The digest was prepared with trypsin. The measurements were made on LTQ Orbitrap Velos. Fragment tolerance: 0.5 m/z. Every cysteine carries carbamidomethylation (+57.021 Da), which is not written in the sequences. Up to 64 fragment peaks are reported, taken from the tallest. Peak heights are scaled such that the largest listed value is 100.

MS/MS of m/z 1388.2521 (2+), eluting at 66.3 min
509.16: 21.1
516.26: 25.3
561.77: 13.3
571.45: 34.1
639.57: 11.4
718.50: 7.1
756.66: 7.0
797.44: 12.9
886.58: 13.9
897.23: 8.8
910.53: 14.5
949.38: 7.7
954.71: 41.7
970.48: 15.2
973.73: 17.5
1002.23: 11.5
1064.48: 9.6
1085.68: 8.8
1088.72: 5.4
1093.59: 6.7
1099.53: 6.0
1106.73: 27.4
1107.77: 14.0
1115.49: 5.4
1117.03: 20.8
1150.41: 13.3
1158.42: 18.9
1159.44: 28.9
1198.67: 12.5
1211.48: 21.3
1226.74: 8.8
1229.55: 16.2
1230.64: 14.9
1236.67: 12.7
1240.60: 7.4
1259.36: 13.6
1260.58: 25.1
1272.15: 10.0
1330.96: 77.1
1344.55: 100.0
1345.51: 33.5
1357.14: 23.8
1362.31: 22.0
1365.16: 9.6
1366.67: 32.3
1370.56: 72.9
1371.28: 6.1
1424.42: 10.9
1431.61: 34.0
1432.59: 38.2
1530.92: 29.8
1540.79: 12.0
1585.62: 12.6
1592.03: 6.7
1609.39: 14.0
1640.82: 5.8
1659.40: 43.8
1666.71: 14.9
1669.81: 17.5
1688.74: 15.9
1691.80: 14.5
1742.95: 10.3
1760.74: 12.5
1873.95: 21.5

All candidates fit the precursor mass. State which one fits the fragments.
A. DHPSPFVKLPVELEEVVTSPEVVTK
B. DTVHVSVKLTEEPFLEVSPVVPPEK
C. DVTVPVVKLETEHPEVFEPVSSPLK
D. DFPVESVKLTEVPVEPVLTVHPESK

Best fit: D
Ion matches (b and y): 1 for A, 4 for B, 4 for C and 16 for D.

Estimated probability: 99%
Annotated peaks: 797.44: y7, 910.53: y8, 1085.68: y20-H2O 2+, 1099.53: b10-NH3, 1106.73: y10, 1107.77: y10 iso1, 1159.44: y21 2+, 1330.96: y24 2+, 1344.55: b12, 1345.51: b12 iso1, 1431.61: y13, 1530.92: y14, 1540.79: b14, 1669.81: b15, 1742.95: y16-H2O, 1760.74: y16, 1873.95: y17